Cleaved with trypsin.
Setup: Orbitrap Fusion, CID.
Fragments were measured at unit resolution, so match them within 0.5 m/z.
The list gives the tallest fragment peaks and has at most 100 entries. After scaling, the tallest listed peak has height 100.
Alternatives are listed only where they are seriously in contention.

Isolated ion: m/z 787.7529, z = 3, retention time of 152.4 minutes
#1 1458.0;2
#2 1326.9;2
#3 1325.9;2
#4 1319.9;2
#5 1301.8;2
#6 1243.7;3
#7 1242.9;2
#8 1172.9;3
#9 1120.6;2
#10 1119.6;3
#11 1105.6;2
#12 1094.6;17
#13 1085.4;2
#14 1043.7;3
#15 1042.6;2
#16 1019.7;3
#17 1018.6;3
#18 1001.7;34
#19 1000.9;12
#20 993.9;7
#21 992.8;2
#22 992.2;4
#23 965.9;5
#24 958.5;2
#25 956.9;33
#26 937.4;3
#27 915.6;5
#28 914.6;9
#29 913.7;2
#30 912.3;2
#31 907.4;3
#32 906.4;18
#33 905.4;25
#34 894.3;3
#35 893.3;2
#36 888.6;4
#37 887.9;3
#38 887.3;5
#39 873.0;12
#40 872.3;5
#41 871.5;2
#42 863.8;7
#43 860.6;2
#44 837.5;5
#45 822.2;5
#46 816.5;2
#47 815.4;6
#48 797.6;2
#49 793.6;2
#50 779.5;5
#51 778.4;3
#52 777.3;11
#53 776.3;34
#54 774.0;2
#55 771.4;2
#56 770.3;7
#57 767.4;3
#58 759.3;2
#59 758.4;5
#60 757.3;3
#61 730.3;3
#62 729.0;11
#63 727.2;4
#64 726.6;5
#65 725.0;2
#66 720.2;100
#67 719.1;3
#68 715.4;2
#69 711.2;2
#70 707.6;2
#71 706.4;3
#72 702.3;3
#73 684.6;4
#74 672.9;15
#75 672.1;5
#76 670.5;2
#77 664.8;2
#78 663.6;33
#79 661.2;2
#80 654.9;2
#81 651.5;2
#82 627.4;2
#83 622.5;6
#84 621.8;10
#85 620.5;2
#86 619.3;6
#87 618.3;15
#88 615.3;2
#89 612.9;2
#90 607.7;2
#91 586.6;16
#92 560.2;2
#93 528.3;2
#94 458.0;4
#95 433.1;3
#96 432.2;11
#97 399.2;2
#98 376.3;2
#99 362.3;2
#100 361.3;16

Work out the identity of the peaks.
y2	361.3
y2 iso1	362.3
y3	432.2
y3 iso1	433.1
b3	528.3
b9²⁺	586.6
y4	618.3
y4 iso1	619.3
b10²⁺	621.8
b11-H2O²⁺	663.6
b11²⁺	672.9
b12-H2O²⁺	720.2
b12²⁺	729.0
y6-H2O	758.4
y6-H2O iso1	759.3
y6	776.3
y6 iso1	777.3
b6	815.4
b6 iso1	816.5
y7	905.4
y7 iso1	906.4
b7	914.6
b7 iso1	915.6
b16-H2O²⁺	956.9
b17²⁺	1000.9
y8	1018.6
b8	1042.6
y9	1119.6
y9 iso1	1120.6

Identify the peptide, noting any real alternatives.
#1 [TMT6plex]-GQLSSLVQEATIEGTWAWR: 99%

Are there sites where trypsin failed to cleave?
No.

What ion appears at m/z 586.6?
The annotation at m/z 586.6 is b9²⁺, which stands for the first 9 residues (GQLSSLVQE), charge 2+.